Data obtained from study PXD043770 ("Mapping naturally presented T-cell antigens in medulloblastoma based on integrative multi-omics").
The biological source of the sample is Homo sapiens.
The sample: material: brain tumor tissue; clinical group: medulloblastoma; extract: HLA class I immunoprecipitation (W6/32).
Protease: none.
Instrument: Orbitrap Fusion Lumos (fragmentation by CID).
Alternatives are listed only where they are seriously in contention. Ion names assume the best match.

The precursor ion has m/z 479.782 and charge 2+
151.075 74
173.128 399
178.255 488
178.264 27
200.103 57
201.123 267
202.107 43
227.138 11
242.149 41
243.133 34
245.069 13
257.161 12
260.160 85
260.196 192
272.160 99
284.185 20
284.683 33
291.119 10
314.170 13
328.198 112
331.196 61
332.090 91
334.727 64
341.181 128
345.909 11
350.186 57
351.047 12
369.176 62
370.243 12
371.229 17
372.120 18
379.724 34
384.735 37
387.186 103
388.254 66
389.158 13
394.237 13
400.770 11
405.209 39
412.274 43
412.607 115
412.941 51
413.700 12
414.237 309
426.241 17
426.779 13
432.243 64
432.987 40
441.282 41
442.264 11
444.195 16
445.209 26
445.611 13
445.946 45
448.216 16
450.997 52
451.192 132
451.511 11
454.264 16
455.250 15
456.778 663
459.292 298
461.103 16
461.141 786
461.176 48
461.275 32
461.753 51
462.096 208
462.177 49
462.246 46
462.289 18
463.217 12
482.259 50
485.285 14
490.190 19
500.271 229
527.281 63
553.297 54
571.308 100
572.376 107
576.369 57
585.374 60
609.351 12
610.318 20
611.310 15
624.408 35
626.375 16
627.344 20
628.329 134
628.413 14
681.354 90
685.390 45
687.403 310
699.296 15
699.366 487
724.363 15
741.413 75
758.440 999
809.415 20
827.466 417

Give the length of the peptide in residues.
The peptide has 9 residues.

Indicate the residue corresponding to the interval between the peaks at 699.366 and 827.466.
Gap: 128.100 | Match: lysine (K) | Residue mass: 128.095

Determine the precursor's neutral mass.
Applying (m/z − 1.00728) × 2 yields 957.549 Da.

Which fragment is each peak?
260.196 -> y2, 388.254 -> y3, 459.292 -> y4, 572.376 -> y5, 687.403 -> y6, 758.440 -> y7, 379.724 -> y7++, 201.123 -> b2, 272.160 -> b3, 387.186 -> b4, 500.271 -> b5, 571.308 -> b6, 699.366 -> b7, 827.466 -> b8, 414.237 -> b8++, 370.243 -> y3-H2O, 371.229 -> y3-NH3, 441.282 -> y4-H2O, 442.264 -> y4-NH3, 741.413 -> y7-NH3, 369.176 -> b4-H2O, 482.259 -> b5-H2O, 553.297 -> b6-H2O, 681.354 -> b7-H2O, 173.128 -> a2, 200.103 -> AQ internal, 257.161 -> QK internal, 328.198 -> AQK internal

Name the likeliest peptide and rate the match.
- SLADIAQKL 99%